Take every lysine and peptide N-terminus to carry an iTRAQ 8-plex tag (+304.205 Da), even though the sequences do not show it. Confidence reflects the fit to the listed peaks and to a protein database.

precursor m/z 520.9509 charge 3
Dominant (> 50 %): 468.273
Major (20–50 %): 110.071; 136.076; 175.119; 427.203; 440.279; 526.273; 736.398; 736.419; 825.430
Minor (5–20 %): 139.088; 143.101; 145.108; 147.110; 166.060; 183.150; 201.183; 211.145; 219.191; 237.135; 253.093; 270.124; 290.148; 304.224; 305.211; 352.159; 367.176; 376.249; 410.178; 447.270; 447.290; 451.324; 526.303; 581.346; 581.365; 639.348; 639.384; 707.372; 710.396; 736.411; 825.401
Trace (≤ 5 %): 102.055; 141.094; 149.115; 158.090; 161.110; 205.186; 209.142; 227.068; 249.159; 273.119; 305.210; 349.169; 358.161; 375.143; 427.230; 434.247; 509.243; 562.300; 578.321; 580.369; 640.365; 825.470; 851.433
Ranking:
#1 YIEDPLVHDR (90%)
Modifications: only the fixed ones | Chemical formula: C63[13C]7H109N18[15N]O21 | Error: +3.7 ppm | Intensity explained: 65% | Bond coverage: 9 of 9 | Neutral mass: 1559.831 Da | Order taken from the database: none
Ions assigned:
175.119: y1 +R
290.148: y2 +D
427.203: y3 +H
526.273: y4 +V
639.348: y5 +L
736.411: y6 +P
851.433: y7 +D
468.273: b1 +Y
581.365: b2 +I
710.396: b3 +E
825.430: b4 +D
158.090: y1-NH3
273.119: y2-NH3
410.178: y3-NH3
509.243: y4-NH3
440.279: a1
183.150: int PL-CO
209.142: int VH-CO
211.145: int PL
237.135: int VH
253.093: int HD
352.159: int VHD
358.161: int IED
447.270: int PLVH
562.300: int PLVHD
102.055: E immonium
110.071: H immonium
136.076: Y immonium
305.211: cleaved tag

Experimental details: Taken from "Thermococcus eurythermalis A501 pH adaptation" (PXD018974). This sample is of Thermococcus eurythermalis origin. Experimental condition: strain: A501; material: cells; medium: Thermococcales rich medium; time: mid-exponential phase; mixed conditions: pH 4, pH 7 (control), pH 9; genome: CP008887-CP008888. Proteins were proteolysed with trypsin. Spectra from TripleTOF 5600.